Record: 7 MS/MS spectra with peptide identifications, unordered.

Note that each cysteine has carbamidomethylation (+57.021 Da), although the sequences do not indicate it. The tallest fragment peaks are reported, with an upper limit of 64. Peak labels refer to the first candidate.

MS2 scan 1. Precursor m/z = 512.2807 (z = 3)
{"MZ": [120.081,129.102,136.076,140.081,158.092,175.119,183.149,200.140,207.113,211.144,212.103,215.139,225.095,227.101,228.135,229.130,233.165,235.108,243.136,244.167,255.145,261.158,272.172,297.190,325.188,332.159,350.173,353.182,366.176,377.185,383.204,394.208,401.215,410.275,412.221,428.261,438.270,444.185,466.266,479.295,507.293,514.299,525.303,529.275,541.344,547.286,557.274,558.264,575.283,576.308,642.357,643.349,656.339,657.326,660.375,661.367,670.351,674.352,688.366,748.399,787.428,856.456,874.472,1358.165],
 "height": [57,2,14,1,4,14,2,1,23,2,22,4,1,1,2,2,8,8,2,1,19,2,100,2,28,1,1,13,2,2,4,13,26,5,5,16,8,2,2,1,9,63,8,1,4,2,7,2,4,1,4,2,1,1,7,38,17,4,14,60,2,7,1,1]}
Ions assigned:
m/z 120.081: immonium F
m/z 136.076: immonium Y
m/z 158.092: y1-NH3
m/z 175.119: y1
m/z 183.149: a2
m/z 200.140: internal NL-CO
m/z 207.113: internal SF-CO
m/z 211.144: b2
m/z 212.103: internal PN
m/z 215.139: internal IE-CO
m/z 227.101: internal EP
m/z 228.135: internal NL
m/z 233.165: internal FI-CO
m/z 235.108: internal SF
m/z 243.136: internal IE
m/z 255.145: y2-NH3
m/z 261.158: internal FI
m/z 272.172: y2
m/z 297.190: a3
m/z 325.188: b3
m/z 332.159: internal SYV-H2O
m/z 350.173: internal SYV
m/z 383.204: y3-H2O
m/z 401.215: y3
m/z 410.275: a4
m/z 412.221: internal PNLS
m/z 438.270: b4
m/z 507.293: b5-H2O
m/z 514.299: y4
m/z 525.303: b5
m/z 575.283: internal PNLSY
m/z 660.375: a6
m/z 661.367: y5
m/z 670.351: b6-H2O
m/z 674.352: internal PNLSYV
m/z 688.366: b6
m/z 748.399: y6
m/z 787.428: b7
m/z 856.456: b8-H2O
m/z 874.472: b8
Top candidate: LPNLSYVSFIEPR
Estimated confidence: high
Error: +0.7 ppm
Backbone bonds with an ion: 11 of 12
Taxon: Verticillium dahliae
Order not fixed by the main ion series: L1-P2

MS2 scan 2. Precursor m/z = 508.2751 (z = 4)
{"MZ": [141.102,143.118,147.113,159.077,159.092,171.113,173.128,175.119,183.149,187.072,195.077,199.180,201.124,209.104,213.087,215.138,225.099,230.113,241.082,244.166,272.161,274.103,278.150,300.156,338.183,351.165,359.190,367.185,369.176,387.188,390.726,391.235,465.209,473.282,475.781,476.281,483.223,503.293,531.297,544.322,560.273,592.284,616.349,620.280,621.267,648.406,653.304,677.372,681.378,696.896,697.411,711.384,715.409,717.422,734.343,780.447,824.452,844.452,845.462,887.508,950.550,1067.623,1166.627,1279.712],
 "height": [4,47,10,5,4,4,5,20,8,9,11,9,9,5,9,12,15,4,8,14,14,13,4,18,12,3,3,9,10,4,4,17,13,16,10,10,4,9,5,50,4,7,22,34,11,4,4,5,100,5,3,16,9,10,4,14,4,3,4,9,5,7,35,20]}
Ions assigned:
m/z 143.118: internal GL-CO
m/z 159.077: internal EG-CO
m/z 171.113: internal GL
m/z 173.128: internal LS-CO
m/z 175.119: y1
m/z 187.072: internal EG
m/z 201.124: internal LS
m/z 209.104: internal HA
m/z 225.099: internal SH
m/z 230.113: a2
m/z 241.082: b2-NH3
m/z 274.103: internal SEG
m/z 300.156: internal EGL
m/z 338.183: internal SHL
m/z 367.185: b7-H2O 2+
m/z 387.188: internal LSEG
m/z 390.726: y7 2+
m/z 473.282: y4
m/z 475.781: y9 2+
m/z 476.281: y9 2+ M+1
m/z 483.223: b5-H2O
m/z 531.297: y10-H2O 2+
m/z 544.322: y5
m/z 560.273: b11-H2O 2+
m/z 620.280: b6-H2O
m/z 621.267: b6-NH3
m/z 681.378: y6
m/z 696.896: y13 2+
m/z 734.343: b7-NH3
m/z 780.447: y7
m/z 950.550: y9
m/z 1166.627: y11
m/z 1279.712: y12
Top candidate: QEGVSHLLSEGLVHAQGLR
Estimated confidence: high
Error: +0.4 ppm
Backbone bonds with an ion: 9 of 18
Order not fixed by the main ion series: Q1-H6, S9-E10, G11-L12, Q16-L18

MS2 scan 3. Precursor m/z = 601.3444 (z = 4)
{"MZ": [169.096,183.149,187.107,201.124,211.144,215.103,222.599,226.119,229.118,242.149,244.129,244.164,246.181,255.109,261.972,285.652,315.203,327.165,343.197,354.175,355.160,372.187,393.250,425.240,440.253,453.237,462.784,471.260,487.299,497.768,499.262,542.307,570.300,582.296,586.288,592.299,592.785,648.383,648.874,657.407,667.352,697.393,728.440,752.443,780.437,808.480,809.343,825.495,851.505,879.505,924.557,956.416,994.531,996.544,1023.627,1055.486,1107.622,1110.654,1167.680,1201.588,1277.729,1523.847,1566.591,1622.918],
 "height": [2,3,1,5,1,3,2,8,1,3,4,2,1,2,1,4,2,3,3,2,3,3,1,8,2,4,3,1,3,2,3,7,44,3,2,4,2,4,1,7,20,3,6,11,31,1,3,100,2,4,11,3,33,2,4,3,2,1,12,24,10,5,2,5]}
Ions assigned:
m/z 169.096: internal AP
m/z 183.149: internal PI-CO
m/z 187.107: internal SV
m/z 201.124: internal IS
m/z 211.144: internal PI
m/z 215.103: internal VD
m/z 226.119: internal GAP
m/z 229.118: internal DI
m/z 242.149: internal IQ
m/z 244.129: internal GSV
m/z 244.164: y2
m/z 285.652: b6 2+
m/z 327.165: internal TGAP
m/z 343.197: internal GSVV
m/z 372.187: internal QGSV
m/z 425.240: internal PIVD
m/z 440.253: b9 2+
m/z 462.784: y9 2+
m/z 487.299: y4
m/z 497.768: b10 2+
m/z 499.262: b5
m/z 542.307: a6
m/z 570.300: b6
m/z 648.383: y13 2+
m/z 657.407: y6
m/z 667.352: b7
m/z 728.440: y7
m/z 752.443: a8
m/z 780.437: b8
m/z 808.480: y8-NH3
m/z 825.495: y8
m/z 851.505: a9
m/z 879.505: b9
m/z 924.557: y9
m/z 994.531: b10
m/z 1023.627: y10
m/z 1107.622: b11
m/z 1110.654: y11
m/z 1167.680: y12
m/z 1277.729: y13-H2O
m/z 1523.847: y15
m/z 1622.918: y16
Top candidate: RPSTGAPIVDIQGSVVPAGISRPK
Estimated confidence: high
Error: +1.8 ppm
Backbone bonds with an ion: 16 of 23
Order not fixed by the main ion series: R1-G5, G19-I20, S21-R22, P23-K24

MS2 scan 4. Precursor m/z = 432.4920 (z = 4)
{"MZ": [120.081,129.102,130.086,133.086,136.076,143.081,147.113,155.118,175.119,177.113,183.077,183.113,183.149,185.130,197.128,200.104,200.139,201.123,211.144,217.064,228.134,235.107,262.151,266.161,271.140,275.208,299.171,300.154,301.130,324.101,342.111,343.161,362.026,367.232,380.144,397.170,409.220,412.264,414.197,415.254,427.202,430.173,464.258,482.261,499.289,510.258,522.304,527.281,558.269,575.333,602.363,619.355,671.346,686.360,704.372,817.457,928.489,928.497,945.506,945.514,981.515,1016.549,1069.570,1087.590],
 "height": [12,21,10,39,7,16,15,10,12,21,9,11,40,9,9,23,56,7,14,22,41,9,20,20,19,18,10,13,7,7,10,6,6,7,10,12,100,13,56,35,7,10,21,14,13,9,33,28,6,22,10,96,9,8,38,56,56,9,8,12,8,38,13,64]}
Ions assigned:
m/z 129.102: y1-H2O
m/z 130.086: y1-NH3
m/z 136.076: immonium Y
m/z 143.081: internal AA
m/z 147.113: y1
m/z 185.130: internal LA
m/z 200.104: internal AQ
m/z 200.139: a2
m/z 228.134: b2
m/z 266.161: internal HK
m/z 271.140: internal AAQ
m/z 275.208: y2
m/z 299.171: b3
m/z 300.154: internal LAD
m/z 301.130: internal YH
m/z 397.170: b4-NH3
m/z 412.264: y3
m/z 414.197: b4
m/z 430.173: internal EYH
m/z 464.258: y7-H2O 2+
m/z 499.289: a5
m/z 510.258: b5-NH3
m/z 527.281: b5
m/z 558.269: internal EYHK
m/z 575.333: y4
m/z 686.360: y5-H2O
m/z 704.372: y5
m/z 817.457: y6
m/z 928.489: y7-NH3
m/z 945.514: y7
m/z 1016.549: y8
m/z 1069.570: y9-H2O
m/z 1087.590: y9
Top candidate: NLADLIAAQIEYHKK
Estimated confidence: high
Error: -1.4 ppm
Backbone bonds with an ion: 13 of 14
Order not fixed by the main ion series: N1-L2

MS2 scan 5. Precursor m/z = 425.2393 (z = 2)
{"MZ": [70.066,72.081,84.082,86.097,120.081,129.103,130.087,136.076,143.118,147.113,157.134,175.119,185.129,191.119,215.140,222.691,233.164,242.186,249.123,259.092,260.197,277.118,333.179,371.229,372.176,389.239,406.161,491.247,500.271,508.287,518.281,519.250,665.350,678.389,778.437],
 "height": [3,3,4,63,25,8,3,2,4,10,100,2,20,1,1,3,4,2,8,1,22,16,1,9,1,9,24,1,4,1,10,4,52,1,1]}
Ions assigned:
m/z 84.082: immonium K-NH3
m/z 86.097: immonium L/I
m/z 120.081: immonium F
m/z 129.103: y1-H2O
m/z 130.087: y1-NH3
m/z 147.113: y1
m/z 157.134: a2
m/z 185.129: b2
m/z 242.186: y2-H2O
m/z 249.123: internal FE-CO
m/z 259.092: internal EE
m/z 260.197: y2
m/z 277.118: internal FE
m/z 333.179: y5 2+
m/z 371.229: y3-H2O
m/z 372.176: internal EEL
m/z 389.239: y3
m/z 406.161: internal FEE
m/z 500.271: y4-H2O
m/z 518.281: y4
m/z 665.350: y5
m/z 778.437: y6
Top candidate: ALFEELK
Estimated confidence: high
Error: -0.4 ppm
Backbone bonds with an ion: 6 of 6
Taxon: Verticillium dahliae
Order not fixed by the main ion series: none

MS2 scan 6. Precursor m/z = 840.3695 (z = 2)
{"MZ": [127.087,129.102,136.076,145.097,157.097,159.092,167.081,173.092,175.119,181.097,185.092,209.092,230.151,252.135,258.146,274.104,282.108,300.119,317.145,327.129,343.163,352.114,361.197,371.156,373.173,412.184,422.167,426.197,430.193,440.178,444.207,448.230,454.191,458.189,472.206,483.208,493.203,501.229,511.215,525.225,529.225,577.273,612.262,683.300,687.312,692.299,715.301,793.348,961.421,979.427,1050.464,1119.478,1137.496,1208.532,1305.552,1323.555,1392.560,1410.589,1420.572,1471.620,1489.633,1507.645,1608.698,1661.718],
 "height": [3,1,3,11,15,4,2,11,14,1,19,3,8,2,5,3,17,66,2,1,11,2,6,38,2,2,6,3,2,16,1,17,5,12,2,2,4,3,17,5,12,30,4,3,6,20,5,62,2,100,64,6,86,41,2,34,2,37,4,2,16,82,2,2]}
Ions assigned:
m/z 145.097: a2
m/z 157.097: internal PS-CO
m/z 159.092: immonium W
m/z 167.081: internal PS-H2O
m/z 173.092: b2
m/z 175.119: y1
m/z 185.092: internal PS
m/z 252.135: b3-H2O
m/z 274.104: internal SDA
m/z 282.108: internal PSD-H2O
m/z 300.119: internal PSD
m/z 361.197: y2
m/z 371.156: internal PSDA
m/z 444.207: a5
m/z 448.230: y3
m/z 454.191: b5-H2O
m/z 458.189: internal PSDAS
m/z 472.206: b5
m/z 525.225: b6-H2O
m/z 529.225: internal PSDASA
m/z 577.273: y4
m/z 612.262: b7-H2O
m/z 683.300: b8-H2O
m/z 692.299: y5
m/z 793.348: y6
m/z 961.421: y7-H2O
m/z 979.427: y7
m/z 1050.464: y8
m/z 1119.478: y9-H2O
m/z 1137.496: y9
m/z 1208.532: y10
m/z 1305.552: y11-H2O
m/z 1323.555: y11
m/z 1410.589: y12
m/z 1489.633: y13-H2O
m/z 1507.645: y13
m/z 1608.698: y14
Top candidate: ATPSDASAWTDESWR
Estimated confidence: high
Error: +1.3 ppm
Backbone bonds with an ion: 14 of 14
Order not fixed by the main ion series: none

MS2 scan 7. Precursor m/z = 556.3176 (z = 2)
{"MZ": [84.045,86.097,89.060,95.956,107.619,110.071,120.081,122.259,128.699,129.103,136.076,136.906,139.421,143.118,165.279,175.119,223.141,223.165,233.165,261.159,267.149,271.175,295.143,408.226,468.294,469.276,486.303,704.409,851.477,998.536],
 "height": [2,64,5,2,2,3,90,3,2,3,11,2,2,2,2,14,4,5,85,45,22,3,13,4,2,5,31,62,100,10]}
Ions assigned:
m/z 86.097: immonium L/I
m/z 120.081: immonium F
m/z 175.119: y1
m/z 233.165: a2
m/z 261.159: b2
m/z 267.149: internal FF-CO
m/z 271.175: y2-NH3
m/z 295.143: internal FF
m/z 408.226: b3
m/z 468.294: y4-H2O
m/z 469.276: y4-NH3
m/z 486.303: y4
m/z 704.409: y6
m/z 851.477: y7
m/z 998.536: y8
Top candidate: IFFFAPTIR
Estimated confidence: high
Error: -1.8 ppm
Backbone bonds with an ion: 5 of 8
Taxon: Verticillium dahliae
Order not fixed by the main ion series: F4-A5, P6-I8

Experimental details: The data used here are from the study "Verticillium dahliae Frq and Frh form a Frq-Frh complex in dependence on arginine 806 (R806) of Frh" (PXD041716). Species of origin: Verticillium dahliae JR2. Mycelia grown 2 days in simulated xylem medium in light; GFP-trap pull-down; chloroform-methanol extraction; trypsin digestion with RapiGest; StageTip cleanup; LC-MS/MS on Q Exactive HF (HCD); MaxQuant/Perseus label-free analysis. The proteins had been digested by trypsin. Acquisition was done on Q Exactive HF. Processing: isotope clusters collapsed and converted to charge 1; other peaks left as measured.